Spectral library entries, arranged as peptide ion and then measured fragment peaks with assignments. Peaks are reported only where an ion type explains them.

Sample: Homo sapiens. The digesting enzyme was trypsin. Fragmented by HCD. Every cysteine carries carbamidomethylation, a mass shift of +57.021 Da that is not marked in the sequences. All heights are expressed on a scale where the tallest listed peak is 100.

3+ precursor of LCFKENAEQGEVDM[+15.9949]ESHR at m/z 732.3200
101.07	46	imm. Q
102.05	29	imm. E
120.08	13	imm. F
175.12	57	y1
186.09	20	int NA
187.07	16	int GE
246.13	40	a2
274.12	100	b2
276.17	26	int FK
312.18	17	y2
315.13	23	int ENA
395.66	24	y6^2+
399.21	21	y3
421.19	14	b3
445.20	19	y7^2+
528.26	30	y4
538.23	23	y9^2+
589.28	19	b10^2+
593.75	23	y10-17^2+
611.30	15	y5-64
666.78	15	y11^2+
675.29	34	y5
726.32	63	parent-18^3+
790.32	76	y6
792.38	20	b6
863.41	40	b7
889.38	70	y7
961.43	38	y16^2+
992.45	44	b8
1041.44	40	y17^2+
1075.44	93	y9
Probability correct: 99%

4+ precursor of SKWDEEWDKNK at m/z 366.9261
102.06	42	imm. E
129.10	100	y1-18
130.09	13	y1-17
147.11	18	y1
159.09	78	imm. W
186.62	5	y3-17^2+
198.12	6	b2-18
216.13	12	b2
244.13	16	y2-17
252.64	15	y4^2+
259.12	5	b4^2+
261.16	17	y2
337.17	8	y5-17^2+
345.68	13	y5^2+
389.25	14	y3
401.20	16	y6-18^2+
402.21	7	b3
465.72	13	y7-18^2+
486.26	5	y4-18
487.25	5	y4-17
504.28	37	y4
517.24	9	b4
690.36	6	y5
Probability correct: 99%